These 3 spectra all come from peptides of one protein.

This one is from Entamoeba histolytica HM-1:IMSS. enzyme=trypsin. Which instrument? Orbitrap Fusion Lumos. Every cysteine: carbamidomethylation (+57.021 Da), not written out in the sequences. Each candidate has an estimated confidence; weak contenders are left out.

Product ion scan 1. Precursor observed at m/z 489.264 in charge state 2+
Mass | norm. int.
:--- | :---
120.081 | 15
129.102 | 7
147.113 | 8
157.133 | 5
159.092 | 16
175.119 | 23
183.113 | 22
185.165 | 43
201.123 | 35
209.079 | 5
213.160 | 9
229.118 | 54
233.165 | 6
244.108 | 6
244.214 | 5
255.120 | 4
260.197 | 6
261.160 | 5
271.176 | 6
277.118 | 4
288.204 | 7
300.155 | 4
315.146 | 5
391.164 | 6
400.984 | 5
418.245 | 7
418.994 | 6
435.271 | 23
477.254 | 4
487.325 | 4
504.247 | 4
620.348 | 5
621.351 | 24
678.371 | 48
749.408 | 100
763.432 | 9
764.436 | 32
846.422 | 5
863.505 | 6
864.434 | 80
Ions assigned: {"175.119": "y1", "288.204": "y2", "435.271": "y3", "621.351": "y4", "678.371": "y5", "749.408": "y6", "864.434": "y7", "229.118": "b2", "300.155": "b3", "271.176": "y2-17", "418.245": "y3-17", "846.422": "y7-18", "201.123": "a2", "233.165": "FL-28 internal", "244.108": "GW internal", "261.160": "FL internal", "315.146": "AGW internal", "120.081": "imm F", "159.092": "imm W"}
First choice: LDAGWFLR - 99%

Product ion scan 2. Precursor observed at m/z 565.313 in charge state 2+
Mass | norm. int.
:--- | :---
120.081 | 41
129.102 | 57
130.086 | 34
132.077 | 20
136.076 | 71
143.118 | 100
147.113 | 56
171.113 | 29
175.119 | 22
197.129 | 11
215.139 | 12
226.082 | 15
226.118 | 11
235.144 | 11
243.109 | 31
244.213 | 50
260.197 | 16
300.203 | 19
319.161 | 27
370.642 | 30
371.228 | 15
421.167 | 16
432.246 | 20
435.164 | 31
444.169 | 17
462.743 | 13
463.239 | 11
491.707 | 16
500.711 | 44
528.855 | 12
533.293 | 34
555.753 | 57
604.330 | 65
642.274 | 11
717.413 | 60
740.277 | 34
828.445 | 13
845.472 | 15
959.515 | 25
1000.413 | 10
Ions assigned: {"147.113": "y1", "319.161": "y3", "432.246": "y4", "533.293": "y5", "604.330": "y6", "717.413": "y7", "845.472": "y8", "959.515": "y9", "171.113": "b2", "129.102": "y1-18", "130.086": "y1-17", "828.445": "y8-17", "143.118": "a2", "197.129": "TL-18 internal", "215.139": "TL internal", "243.109": "NQ internal"}
First choice: GLNQLATLGDK - 99%

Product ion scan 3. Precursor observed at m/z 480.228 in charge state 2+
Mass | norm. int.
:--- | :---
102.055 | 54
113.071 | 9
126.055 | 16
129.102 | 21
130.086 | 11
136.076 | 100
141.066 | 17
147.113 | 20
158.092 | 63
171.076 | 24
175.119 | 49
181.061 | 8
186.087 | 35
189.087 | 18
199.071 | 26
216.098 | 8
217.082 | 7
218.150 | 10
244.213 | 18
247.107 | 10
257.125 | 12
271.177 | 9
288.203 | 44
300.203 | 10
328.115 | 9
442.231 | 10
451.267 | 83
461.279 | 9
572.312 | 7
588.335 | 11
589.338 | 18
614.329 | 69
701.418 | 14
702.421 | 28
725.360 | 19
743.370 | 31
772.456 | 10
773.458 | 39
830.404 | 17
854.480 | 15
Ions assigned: {"175.119": "y1", "288.203": "y2", "451.267": "y3", "614.329": "y4", "743.370": "y5", "830.404": "y6", "217.082": "b2", "158.092": "y1-17", "271.177": "y2-17", "725.360": "y5-18", "199.071": "b2-18", "328.115": "b3-18", "102.055": "a1", "189.087": "a2", "136.076": "imm Y"}
First choice: ESEYYIR - 99%
Probably mixed in: NAAIQELAK, 2+, precursor 479.27. Ions: y1 147.113, b2 186.087, y2 218.150, b3 257.125, y5 588.335, y6 701.418, y7 772.456

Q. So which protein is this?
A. Acid phosphatase, putative (EHI_146950, C4M8S6).

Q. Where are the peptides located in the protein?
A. GLNQLATLGDK (112-122), LDAGWFLR (303-310), ESEYYIR (367-373).

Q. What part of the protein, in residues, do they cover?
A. That is 26 of 418 residues, so 6%.